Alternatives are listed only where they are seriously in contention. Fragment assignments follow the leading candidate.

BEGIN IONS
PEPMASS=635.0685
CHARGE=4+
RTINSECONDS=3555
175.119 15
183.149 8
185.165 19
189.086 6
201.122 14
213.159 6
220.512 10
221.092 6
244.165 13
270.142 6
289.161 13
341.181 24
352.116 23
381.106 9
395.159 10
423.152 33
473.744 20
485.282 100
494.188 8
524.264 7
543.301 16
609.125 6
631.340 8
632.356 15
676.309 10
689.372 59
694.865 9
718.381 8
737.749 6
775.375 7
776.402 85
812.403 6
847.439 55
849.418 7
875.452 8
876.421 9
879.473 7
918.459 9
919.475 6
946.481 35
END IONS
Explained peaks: y6+ 718.381 | y7+ 849.418 | y8+ 946.481 | y8++ 473.744 | y9++ 524.264 | b2+ 221.092 | y4-NH3++ 201.122
Proposed sequence: YGIENVKTYSTSFTPMYHAVTK (confidence 0.60) / another sequence or form (confidence 0.40)
Precursor neutral mass: 2536.245 Da

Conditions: The sample analysed here came from Homo sapiens. Experimental condition: strain: HEK293; material: cell lysate; extract: GFP-Trap affinity pull-down. The digestion used trypsin. MS instrument: Q Exactive HF-X | fragmentation: HCD.